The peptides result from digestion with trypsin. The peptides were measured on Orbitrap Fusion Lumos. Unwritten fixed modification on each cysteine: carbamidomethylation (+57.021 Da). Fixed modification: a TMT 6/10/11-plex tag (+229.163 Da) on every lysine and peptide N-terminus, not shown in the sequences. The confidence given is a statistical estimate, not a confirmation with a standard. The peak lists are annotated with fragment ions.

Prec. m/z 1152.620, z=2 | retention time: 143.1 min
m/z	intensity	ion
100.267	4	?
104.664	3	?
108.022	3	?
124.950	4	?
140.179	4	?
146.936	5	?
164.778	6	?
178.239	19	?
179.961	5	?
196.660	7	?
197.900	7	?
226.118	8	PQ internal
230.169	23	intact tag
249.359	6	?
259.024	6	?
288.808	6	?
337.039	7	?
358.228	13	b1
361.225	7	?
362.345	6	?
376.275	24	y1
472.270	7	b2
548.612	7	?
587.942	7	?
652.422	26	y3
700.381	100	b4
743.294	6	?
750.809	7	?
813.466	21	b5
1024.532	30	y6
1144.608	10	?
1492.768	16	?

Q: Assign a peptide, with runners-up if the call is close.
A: QNLDIPQLEPCDYLK (secure, 99%)

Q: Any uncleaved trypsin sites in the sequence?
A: Zero.

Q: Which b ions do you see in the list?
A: b1, b2, b4 and b5.